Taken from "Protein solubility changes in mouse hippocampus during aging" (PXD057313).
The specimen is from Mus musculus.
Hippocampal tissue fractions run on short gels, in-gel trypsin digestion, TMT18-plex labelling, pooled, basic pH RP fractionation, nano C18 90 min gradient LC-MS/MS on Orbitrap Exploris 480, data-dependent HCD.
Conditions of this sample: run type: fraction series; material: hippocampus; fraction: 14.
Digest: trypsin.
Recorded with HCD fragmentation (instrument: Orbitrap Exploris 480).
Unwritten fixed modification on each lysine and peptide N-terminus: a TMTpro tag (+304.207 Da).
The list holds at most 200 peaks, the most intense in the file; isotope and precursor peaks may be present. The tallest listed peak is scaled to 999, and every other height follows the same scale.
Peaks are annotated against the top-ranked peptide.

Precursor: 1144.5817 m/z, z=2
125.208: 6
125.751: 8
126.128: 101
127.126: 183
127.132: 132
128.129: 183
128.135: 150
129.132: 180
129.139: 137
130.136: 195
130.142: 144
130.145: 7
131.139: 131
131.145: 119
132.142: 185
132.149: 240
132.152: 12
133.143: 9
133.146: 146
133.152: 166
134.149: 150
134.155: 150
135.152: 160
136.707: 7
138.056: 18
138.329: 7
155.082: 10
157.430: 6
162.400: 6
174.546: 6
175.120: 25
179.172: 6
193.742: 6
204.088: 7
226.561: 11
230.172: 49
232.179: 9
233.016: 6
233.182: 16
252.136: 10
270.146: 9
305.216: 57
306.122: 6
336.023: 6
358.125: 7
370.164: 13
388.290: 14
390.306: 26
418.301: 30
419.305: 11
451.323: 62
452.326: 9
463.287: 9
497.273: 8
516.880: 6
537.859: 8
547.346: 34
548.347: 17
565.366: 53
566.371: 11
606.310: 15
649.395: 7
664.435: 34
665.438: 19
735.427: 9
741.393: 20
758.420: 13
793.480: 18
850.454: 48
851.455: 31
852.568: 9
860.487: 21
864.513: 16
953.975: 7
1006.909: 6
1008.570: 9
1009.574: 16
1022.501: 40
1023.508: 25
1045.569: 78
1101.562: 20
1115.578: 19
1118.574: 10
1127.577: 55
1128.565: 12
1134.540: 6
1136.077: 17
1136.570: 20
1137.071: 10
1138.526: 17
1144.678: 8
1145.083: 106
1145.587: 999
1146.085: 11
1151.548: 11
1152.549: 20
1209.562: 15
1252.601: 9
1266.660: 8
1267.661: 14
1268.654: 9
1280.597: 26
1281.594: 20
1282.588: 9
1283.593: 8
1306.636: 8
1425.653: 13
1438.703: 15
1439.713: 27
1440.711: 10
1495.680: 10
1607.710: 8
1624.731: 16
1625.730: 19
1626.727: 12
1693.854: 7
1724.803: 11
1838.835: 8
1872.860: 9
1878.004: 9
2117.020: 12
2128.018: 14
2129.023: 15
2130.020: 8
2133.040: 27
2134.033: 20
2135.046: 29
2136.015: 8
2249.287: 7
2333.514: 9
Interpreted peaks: tag reporter = 126.13 | tag reporter = 127.13 | tag reporter = 127.13 | tag reporter = 128.13 | tag reporter = 128.14 | tag reporter = 129.13 | tag reporter = 129.14 | tag reporter = 130.14 | tag reporter = 130.14 | tag reporter = 130.15 | tag reporter = 131.14 | tag reporter = 131.15 | tag reporter = 132.14 | tag reporter = 132.15 | tag reporter = 132.15 | tag reporter = 133.14 | tag reporter = 133.15 | tag reporter = 133.15 | tag reporter = 134.15 | tag reporter = 134.16 | tag reporter = 135.15 | intact tag = 305.22 | a1 = 390.31 | b1 = 418.30 | b1 M+1 = 419.31 | y1 = 451.32 | y1 M+1 = 452.33 | b2 = 547.35 | b2 M+1 = 548.35 | y2 = 565.37 | y2 M+1 = 566.37 | y3 = 664.44 | y3 M+1 = 665.44 | b4 = 735.43 | y4 = 793.48 | b5 = 850.45 | b5 M+1 = 851.46 | y5 = 864.51 | y7 = 1008.57 | b7 = 1022.50 | b7 M+1 = 1023.51 | precursor-NH3^2 = 1136.08 | precursor-NH3^2 M+1 = 1136.57 | precursor-NH3^2 M+2 = 1137.07 | b8 = 1151.55 | a9 = 1252.60 | y9 = 1266.66 | b9 = 1280.60 | b9 M+1 = 1281.59 | b9 M+2 = 1282.59 | b9 M+3 = 1283.59 | y11 = 1438.70 | b12 = 1495.68 | b13 = 1624.73 | b13 M+1 = 1625.73 | b13 M+2 = 1626.73 | y14-NH3 = 1724.80
Plausible peptides:
1. LETSDGDEEGSAEVNK (prob. 99%)
Mods: only the fixed ones
Formula: C82[13C]14H156N20[15N]4O39
Explained intensity: 64%
Backbone bonds with an ion: 12 of 15
From protein: Transient receptor potential cation channel subfamily V member 2 (Trpv2, Q9WTR1)
Measured neutral mass: 2287.149 Da
Residues whose order the peaks leave open: T3-S4, G6-D7, G10-S11